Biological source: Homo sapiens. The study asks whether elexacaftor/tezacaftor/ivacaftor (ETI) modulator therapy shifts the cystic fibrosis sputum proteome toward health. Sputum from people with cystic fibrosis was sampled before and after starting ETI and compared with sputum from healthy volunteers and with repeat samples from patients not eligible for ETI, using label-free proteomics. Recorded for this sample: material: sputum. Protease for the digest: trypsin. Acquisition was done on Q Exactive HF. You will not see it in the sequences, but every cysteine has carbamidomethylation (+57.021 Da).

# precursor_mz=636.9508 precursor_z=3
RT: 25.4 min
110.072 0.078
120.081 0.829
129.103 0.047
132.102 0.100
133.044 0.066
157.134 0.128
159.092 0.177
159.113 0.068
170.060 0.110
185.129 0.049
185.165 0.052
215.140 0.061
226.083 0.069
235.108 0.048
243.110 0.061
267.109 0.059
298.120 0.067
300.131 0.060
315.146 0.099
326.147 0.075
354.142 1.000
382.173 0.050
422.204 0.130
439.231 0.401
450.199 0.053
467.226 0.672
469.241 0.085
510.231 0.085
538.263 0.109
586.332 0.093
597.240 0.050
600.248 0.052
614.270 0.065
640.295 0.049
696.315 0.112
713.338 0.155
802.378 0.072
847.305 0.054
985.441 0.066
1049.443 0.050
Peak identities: y1 132.102, y4 469.241, y7 802.378, y9 1049.443, b2 315.146, b5 614.270, b6 713.338, y2-H2O 185.129, y9-CH4SO 985.441, b2-NH3 298.120, b5-NH3 597.240, b6-NH3 696.315, internal-QGN 300.131, H immonium 110.072, F immonium 120.081, C(cam) immonium 133.044, W immonium 159.092
Proposed sequence: WQQGNVFSCSVM[+15.9949]HEAL
Match confidence: 90%
Modifications: oxidation on M12
Mass error: +0.6 ppm
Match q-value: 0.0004
Measured neutral mass: 1907.831 Da
Termini: one end was not made by the enzyme